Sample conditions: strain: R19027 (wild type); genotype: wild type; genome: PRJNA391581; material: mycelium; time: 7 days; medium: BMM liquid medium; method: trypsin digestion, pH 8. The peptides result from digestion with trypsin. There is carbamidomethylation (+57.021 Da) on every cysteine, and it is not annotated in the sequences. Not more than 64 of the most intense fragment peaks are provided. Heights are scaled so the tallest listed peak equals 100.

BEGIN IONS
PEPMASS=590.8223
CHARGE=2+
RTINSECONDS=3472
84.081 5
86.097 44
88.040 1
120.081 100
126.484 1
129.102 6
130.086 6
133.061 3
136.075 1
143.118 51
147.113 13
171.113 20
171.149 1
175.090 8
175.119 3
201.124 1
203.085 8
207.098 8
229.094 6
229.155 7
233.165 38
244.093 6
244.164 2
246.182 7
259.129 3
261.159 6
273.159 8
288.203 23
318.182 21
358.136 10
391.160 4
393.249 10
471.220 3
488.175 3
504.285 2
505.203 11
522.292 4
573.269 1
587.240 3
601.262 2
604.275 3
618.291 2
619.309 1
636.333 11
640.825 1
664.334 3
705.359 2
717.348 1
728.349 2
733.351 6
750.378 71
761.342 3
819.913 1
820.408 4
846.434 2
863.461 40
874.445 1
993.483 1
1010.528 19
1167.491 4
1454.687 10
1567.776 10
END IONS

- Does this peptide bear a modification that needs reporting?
  No modifications to list.

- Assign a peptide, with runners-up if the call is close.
  GLFINNEFVK (confident)

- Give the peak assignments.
  imm K-NH3 84.081 | imm L/I 86.097 | imm F 120.081 | y1-H2O 129.102 | y1-NH3 130.086 | a2 143.118 | y1 147.113 | b2 171.113 | int. NN 229.094 | y2-NH3 229.155 | int. LF-CO 233.165 | int. NE 244.093 | y2 246.182 | int. LF 261.159 | b3 318.182 | int. NNE 358.136 | int. NEF 391.160 | y3 393.249 | int. INNE 471.220 | y4-H2O 504.285 | int. NNEF 505.203 | y4 522.292 | y5-NH3 619.309 | y5 636.333 | y6-NH3 733.351 | y6 750.378 | y7-NH3 846.434 | y7 863.461 | y8 1010.528